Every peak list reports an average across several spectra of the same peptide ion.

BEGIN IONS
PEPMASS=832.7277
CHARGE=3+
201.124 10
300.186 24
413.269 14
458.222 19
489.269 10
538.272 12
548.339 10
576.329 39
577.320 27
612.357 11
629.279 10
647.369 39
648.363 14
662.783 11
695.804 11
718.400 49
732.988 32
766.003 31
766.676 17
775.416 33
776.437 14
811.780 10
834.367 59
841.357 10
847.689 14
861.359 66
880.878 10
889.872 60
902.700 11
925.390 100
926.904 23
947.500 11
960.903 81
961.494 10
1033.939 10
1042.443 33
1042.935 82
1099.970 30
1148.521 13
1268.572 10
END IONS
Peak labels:
861.36 y15²⁺
889.87 y16²⁺
925.39 y17²⁺
960.90 y18²⁺
1042.44 y19²⁺
732.99 y20³⁺
1148.52 y21²⁺
766.00 y21³⁺
201.12 b2
300.19 b3
413.27 b4
576.33 b5
647.37 b6
718.40 b7
775.42 b8
880.88 y16-H2O²⁺
1033.94 y19-NH3²⁺
548.34 a5
648.36 b6 isotope
Proposed peptide: SLVLYAAGPDADGQC(+57.02)QQQHPQGR (90%)
PTMs: carbamidomethylation on C15; Elemental formula: C104H162N34O36S; Explained intensity: 62%; Order not shown by the fragments: S1-L2, P9-R23

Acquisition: The sample was prepared from Zea mays. Ions fragmented via CID.